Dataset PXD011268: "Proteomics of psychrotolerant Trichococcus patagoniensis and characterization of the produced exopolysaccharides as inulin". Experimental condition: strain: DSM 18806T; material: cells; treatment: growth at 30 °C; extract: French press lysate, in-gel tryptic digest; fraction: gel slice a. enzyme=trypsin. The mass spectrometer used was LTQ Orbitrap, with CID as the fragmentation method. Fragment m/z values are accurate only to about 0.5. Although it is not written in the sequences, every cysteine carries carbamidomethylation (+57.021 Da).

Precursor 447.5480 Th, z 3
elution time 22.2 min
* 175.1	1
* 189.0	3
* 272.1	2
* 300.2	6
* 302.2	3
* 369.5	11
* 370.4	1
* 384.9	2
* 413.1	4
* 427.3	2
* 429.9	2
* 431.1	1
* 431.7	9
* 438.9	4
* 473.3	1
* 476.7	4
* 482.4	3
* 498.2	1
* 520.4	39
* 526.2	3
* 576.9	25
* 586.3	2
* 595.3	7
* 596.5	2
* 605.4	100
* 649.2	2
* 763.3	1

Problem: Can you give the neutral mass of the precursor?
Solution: Neutral mass = 3 × (m/z − 1.00728) = 1339.622 Da.

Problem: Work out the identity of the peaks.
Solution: 369.5 -> y5^2, 427.3 -> y6^2, 476.7 -> y7^2, 520.4 -> y8^2, 576.9 -> y9^2, 605.4 -> y10^2, 189.0 -> b2

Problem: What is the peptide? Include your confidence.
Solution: MGISVDYDRER
Chance of being right: 0.99

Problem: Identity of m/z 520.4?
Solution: m/z 520.4 is assigned as y8^2, that is, the last 8 residues (SVDYDRER), charge 2+.